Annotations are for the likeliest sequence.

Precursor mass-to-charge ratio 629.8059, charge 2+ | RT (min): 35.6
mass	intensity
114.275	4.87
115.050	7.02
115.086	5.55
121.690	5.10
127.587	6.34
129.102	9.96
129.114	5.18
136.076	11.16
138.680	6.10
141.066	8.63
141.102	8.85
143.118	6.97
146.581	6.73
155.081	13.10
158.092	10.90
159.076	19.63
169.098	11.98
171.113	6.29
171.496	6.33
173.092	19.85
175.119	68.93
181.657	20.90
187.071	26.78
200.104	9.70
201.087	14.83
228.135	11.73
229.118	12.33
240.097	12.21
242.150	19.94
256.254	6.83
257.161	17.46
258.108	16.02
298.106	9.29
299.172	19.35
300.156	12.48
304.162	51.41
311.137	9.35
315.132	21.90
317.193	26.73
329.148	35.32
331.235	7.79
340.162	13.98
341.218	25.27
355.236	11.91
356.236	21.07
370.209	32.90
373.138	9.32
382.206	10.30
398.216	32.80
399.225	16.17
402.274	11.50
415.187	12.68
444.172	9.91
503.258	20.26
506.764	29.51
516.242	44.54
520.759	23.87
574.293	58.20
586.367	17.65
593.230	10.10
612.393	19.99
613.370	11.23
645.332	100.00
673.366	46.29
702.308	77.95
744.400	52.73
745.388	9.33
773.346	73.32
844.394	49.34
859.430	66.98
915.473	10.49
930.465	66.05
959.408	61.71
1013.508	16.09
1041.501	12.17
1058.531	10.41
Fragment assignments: 175.119 y1+, 317.193 y3+, 503.258 y5+, 574.293 y6+, 645.332 y7+, 744.400 y8+, 859.430 y9+, 930.465 y10+, 1058.531 y11+, 201.087 b2+, 329.148 b3+, 158.092 y1-NH3+, 415.187 y4-NH3+, 1041.501 y11-NH3+, 520.759 y11-H2O++, 311.137 b3-H2O+, 173.092 a2+, 242.150 internal-VAA, 258.108 internal-AAD, 315.132 internal-QAD, 444.172 internal-EQAD, 129.114 R immonium
Best candidate: AEQADVAAADAAR 99%
Modified residues: none
Error: +1.8 ppm
Share of listed intensity explained: 40%
Taxon: Mycobacterium tuberculosis
Neutral mass: 1257.597 Da
Probable co-eluting peptide: GEIDAAGEPDER/2 at m/z 629.78, with 187.071 b2+, 300.156 b3+, 304.162 y2+, 516.242 y4+, 702.308 y6+, 773.346 y7+, 959.408 y9+

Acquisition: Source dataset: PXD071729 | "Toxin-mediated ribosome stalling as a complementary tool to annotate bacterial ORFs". organism=Mycobacterium tuberculosis H37Rv. The peptides result from digestion with trypsin. Tandem mass spectra were obtained on Orbitrap Eclipse.